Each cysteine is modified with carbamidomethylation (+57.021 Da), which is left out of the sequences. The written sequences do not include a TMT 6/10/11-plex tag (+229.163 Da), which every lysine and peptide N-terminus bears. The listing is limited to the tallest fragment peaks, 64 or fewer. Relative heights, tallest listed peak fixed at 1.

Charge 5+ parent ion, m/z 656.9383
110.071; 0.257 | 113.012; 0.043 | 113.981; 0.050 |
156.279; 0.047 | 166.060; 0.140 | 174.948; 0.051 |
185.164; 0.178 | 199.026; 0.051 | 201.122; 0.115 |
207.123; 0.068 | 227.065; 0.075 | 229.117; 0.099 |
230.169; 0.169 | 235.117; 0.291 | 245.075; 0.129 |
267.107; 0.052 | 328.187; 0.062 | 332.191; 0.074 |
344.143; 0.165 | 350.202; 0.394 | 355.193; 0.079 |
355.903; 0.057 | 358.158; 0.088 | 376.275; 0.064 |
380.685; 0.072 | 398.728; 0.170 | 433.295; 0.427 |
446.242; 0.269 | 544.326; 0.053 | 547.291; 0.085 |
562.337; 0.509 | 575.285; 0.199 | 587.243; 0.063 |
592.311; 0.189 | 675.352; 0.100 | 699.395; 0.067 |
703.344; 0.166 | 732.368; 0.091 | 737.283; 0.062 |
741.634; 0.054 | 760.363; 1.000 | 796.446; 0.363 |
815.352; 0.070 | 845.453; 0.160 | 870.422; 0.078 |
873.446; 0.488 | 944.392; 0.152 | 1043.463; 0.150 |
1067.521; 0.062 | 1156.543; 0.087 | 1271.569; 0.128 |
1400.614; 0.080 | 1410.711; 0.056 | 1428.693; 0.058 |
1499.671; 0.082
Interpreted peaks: 110.071 [imm H]; 201.122 [internal VE-CO]; 207.123 [internal PH-CO]; 227.065 [internal DE-H2O]; 229.117 [internal VE]; 230.169 [intact tag]; 235.117 [internal PH]; 245.075 [internal DE]; 267.107 [internal HE]; 328.187 [internal DLV]; 344.143 [internal VED]; 350.202 [y4++]; 358.158 [internal EDL]; 376.275 [y1]; 398.728 [y5++]; 433.295 [y2]; 446.242 [b2]; 544.326 [y3-H2O]; 547.291 [a3]; 562.337 [y3]; 575.285 [b3]; 675.352 [a4]; 699.395 [y4]; 703.344 [b4]; 732.368 [y11-H2O++]; 760.363 [b5]; 796.446 [y5]; 845.453 [a6]; 870.422 [y13++]; 873.446 [b6]
Suggested sequence: TDEQGLIVEDLVEEVGREEDPHEGK (confidence 0.90)
Mods: only the fixed ones
Formula: C134[13C]8H228N34[15N]2O52
Theoretical neutral mass: 3279.6512 Da
Matched intensity: 75%
Bond coverage: 11 of 24
Residues whose order the peaks leave open: T1-D2, I7-V12, E13-D20

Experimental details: Sample origin: Homo sapiens. Conditions of this sample: strain: HuCCT1; material: biliary tract cancer cells; extract: whole proteome. Proteolysis: trypsin. Which instrument? Q Exactive.